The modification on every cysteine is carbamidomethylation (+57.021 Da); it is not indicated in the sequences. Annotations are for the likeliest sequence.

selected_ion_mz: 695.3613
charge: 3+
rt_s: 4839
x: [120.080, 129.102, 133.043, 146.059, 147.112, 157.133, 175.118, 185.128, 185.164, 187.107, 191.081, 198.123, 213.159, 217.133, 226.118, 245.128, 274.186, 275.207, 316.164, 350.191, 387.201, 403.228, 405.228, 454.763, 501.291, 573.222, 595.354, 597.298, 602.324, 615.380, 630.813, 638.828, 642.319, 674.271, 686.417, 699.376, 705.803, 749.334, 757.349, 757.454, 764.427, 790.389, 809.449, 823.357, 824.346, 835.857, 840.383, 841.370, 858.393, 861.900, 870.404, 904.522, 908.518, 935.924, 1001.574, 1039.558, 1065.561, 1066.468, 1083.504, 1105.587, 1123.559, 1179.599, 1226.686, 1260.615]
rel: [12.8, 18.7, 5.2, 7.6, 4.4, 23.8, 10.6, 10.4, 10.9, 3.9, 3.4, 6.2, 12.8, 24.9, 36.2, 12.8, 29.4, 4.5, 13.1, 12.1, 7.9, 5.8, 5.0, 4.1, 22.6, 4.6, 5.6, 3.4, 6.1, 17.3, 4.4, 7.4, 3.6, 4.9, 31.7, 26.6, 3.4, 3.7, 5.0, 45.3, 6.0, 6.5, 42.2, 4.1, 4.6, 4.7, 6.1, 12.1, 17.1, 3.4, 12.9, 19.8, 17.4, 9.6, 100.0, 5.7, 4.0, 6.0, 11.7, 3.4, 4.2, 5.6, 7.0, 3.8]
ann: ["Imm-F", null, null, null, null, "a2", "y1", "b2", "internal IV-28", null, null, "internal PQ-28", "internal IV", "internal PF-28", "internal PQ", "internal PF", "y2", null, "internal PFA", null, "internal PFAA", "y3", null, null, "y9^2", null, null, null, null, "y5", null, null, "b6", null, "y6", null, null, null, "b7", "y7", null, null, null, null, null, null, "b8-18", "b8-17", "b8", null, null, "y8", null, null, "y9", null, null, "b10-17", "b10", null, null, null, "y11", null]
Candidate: AITNNQDTPQPFAAIVEVR
Certainty: 0.99
Modified residues: none | Mass error: -3.7 ppm | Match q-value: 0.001 | Protein: Uncharacterized protein (NVIE_016740, A0A060HS03) | Residues: 1121-1139 | Taxon: Nitrososphaera viennensis | Neutral mass: 2083.062 Da | Cleavage: one end was not made by the enzyme

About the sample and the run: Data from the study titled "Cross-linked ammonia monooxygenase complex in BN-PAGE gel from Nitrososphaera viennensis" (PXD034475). Sample from Nitrososphaera viennensis EN76. Proteins were proteolysed with trypsin. Instrument used: Q Exactive HF. Fragmentation used: HCD.